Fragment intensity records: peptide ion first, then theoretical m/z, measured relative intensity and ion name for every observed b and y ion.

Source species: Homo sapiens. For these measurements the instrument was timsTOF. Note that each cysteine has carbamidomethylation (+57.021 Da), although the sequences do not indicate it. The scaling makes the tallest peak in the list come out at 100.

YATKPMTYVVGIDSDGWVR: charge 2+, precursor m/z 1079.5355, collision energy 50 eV
336.155: 50 b(3)
464.250: 100 b(4)
517.288: 27 y(4)
692.344: 75 b(6)
1004.480: 27 y(9)
1055.523: 7 b(9)
1154.591: 32 b(10)
1439.724: 26 b(13)

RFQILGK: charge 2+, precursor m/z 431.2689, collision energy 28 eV
204.134: 29 y(2)
304.177: 22 b(2)
317.218: 24 y(3)
430.302: 15 y(4)
432.235: 62 b(3)
545.319: 100 b(4)
558.361: 20 y(5)
658.404: 51 b(5)
705.429: 22 y(6)
715.425: 46 b(6)

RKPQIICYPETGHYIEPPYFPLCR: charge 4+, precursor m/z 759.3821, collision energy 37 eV
312.203: 74 b(5)++
346.681: 38 y(5)++
448.234: 53 y(3)
476.739: 46 y(7)++
510.315: 33 b(4)
525.266: 100 y(8)++
545.286: 71 y(4)
623.399: 74 b(5)
692.355: 47 y(5)
693.864: 61 b(11)++
736.483: 34 b(6)
790.904: 59 b(13)++
855.418: 54 y(6)
872.435: 68 b(14)++
896.513: 61 b(7)
928.977: 66 b(15)++
952.471: 36 y(7)
988.472: 8 y(16)++
993.499: 41 b(16)++
1042.025: 53 b(17)++
1049.524: 16 y(8)
1059.577: 8 b(8)
1070.004: 16 y(17)++
1150.019: 7 y(18)++

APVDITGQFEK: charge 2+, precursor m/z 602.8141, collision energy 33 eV
268.166: 40 b(3)
276.155: 45 y(2)
383.193: 53 b(4)
423.224: 23 y(3)
496.277: 15 b(5)
551.282: 25 y(4)
597.324: 31 b(6)
608.304: 58 y(5)
654.346: 15 b(7)
709.352: 79 y(6)
782.404: 17 b(8)
822.436: 57 y(7)
929.473: 20 b(9)
937.463: 100 y(8)
1036.531: 53 y(9)
1058.515: 3 b(10)
1133.584: 14 y(10)